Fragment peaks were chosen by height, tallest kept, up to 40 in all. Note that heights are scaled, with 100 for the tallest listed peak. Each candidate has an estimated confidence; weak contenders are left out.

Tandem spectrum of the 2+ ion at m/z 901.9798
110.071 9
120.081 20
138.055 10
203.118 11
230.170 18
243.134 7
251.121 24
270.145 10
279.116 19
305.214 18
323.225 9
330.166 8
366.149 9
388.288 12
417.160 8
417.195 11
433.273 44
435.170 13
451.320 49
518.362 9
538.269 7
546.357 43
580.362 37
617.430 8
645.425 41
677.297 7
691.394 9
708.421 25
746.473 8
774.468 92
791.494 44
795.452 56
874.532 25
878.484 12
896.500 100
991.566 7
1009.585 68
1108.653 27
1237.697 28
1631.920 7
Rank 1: FMSSIEVITSQEK[TMTpro]
Conf.: 0.99
Alternative assignments: none
Modified residues: a TMTpro tag on K13 | Chemical formula: C73[13C]7H132N16[15N]2O26S | Monoisotopic mass: 1801.9456 Da | Precursor mass error: -0.3 ppm | Source protein: Sodium/calcium exchanger 1 (Slc8a1, Q01728) | Protein positions: 96-108 | Taxon: Rattus norvegicus | Precursor neutral mass: 1801.945 Da | Stretches of unproven order: F1-M2, S4-I5
Peak annotations: 120.081 = imm F | 243.134 = IE internal | 251.121 = a2+ | 279.116 = b2+ | 305.214 = intact tag | 330.166 = SIE internal | 366.149 = b3+ | 417.195 = SSIE internal | 435.170 = b4-H2O+ | 451.320 = y1+ | 580.362 = y2+ | 677.297 = b6-H2O+ | 691.394 = y3-NH3+ | 708.421 = y3+ | 795.452 = y4+ | 878.484 = y5-H2O+ | 896.500 = y5+ | 991.566 = y6-H2O+ | 1009.585 = y6+ | 1108.653 = y7+ | 1237.697 = y8+

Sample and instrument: Material from Rattus norvegicus was analysed. Sample details: material: hippocampus; time: young adult (8 weeks old at start); tmt mix: ethanol gavage and water gavage rats; fraction: 24. The protease used was trypsin. Measured on Q Exactive HF.